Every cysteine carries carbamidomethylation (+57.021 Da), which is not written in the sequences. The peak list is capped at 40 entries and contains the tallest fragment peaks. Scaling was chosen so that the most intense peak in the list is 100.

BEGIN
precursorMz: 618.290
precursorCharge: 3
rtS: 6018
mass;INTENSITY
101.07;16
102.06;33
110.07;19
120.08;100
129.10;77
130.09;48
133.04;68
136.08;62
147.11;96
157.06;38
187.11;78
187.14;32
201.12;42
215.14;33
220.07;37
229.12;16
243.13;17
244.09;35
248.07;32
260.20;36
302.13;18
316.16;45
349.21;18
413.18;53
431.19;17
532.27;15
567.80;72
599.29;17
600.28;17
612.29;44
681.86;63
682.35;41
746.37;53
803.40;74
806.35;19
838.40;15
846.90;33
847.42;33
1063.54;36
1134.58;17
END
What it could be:
- CSNEEVAAMIRAGDTTK (0.99)
Formula: C73H125N23O29S2; Calculated monoisotopic mass: 1851.8455 Da; Matched intensity: 59%; Neutral mass: 1851.848 Da; Order not fixed by the main ion series: E5-V6, A8-D14
Fragment assignments: 147.11: y_1 | 129.10: y_1-H2O | 803.40: y_15^2 | 567.80: y_11^2 | 133.04: a_1 | 681.86: y_13^2 | 746.37: y_14^2 | 130.09: y_1-NH3 | 316.16: int AMI | 612.29: prec-H2O^3 | 201.12: int EV-CO | 220.07: a_2 | 1063.54: y_10 | 244.09: int NE | 102.06: imm E | 846.90: y_16^2 | 248.07: b_2 | 349.21: y_3 | 1134.58: y_11 | 229.12: int EV | 838.40: y_16-NH3^2

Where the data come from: organism=Homo sapiens. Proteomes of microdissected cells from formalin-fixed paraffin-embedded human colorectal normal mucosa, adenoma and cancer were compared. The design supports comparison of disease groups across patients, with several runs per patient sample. Sample conditions: material: colorectal tissue, microdissected cells (FFPE); clinical group: cancer. Proteins were subjected to digestion with trypsin. Peptide fragmentation: HCD.